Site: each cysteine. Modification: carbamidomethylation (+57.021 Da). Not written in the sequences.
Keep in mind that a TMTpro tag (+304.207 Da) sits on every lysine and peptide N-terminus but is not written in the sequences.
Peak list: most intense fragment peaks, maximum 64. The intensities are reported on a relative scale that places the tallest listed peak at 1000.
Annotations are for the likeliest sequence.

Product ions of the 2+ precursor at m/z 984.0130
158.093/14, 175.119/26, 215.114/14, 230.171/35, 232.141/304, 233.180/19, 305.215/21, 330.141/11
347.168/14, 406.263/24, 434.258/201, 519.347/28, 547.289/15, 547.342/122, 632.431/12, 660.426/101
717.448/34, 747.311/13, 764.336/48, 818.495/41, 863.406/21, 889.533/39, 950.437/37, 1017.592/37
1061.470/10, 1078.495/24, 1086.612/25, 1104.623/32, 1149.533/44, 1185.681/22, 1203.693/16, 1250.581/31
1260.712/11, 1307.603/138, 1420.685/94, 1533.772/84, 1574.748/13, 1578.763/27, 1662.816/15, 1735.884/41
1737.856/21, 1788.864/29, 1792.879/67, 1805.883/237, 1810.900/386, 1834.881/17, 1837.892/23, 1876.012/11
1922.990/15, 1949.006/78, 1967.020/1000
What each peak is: 175.12 -> y(1); 232.14 -> y(2); 347.17 -> y(3); 547.29 -> y(5); 764.34 -> y(7); 863.41 -> y(8); 950.44 -> y(9); 1078.50 -> y(10); 1149.53 -> y(11); 1250.58 -> y(12); 1307.60 -> y(13); 1420.69 -> y(14); 1533.77 -> y(15); 434.26 -> b(1); 547.34 -> b(2); 660.43 -> b(3); 717.45 -> b(4); 818.50 -> b(5); 889.53 -> b(6); 1017.59 -> b(7); 1104.62 -> b(8); 1203.69 -> b(9); 1260.71 -> b(10); 1735.88 -> b(14); 158.09 -> y(1)-NH3; 215.11 -> y(2)-NH3; 330.14 -> y(3)-NH3; 747.31 -> y(7)-NH3; 1061.47 -> y(10)-NH3; 1086.61 -> b(8)-H2O; 1185.68 -> b(9)-H2O; 406.26 -> a(1); 519.35 -> a(2); 632.43 -> a(3); 1967.02 -> parent; 305.22 -> intact tag
Assignment: EILGTAQSVGCSIDGR
Estimated confidence: high
Elemental formula: C75[13C]7H140N22[15N]2O29S
Error: +0.0 ppm
Matched intensity: 73%
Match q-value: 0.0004
Protein match: Large ribosomal subunit protein uL11 (RPL12, A0A9F2KTF3)
Residues: 131-146
Organism: Python bivittatus
Observed mass: 1966.011 Da

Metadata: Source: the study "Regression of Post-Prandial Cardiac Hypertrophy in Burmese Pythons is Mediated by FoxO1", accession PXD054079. Species: Python bivittatus. Conditions of this sample: material: heart ventricle tissue; mixed: pooled feeding timepoints (TMT multiplex). Enzyme: trypsin. Measurements were performed with Q Exactive HF-X as the instrument. Note that fragments of known charge are reported as if singly charged.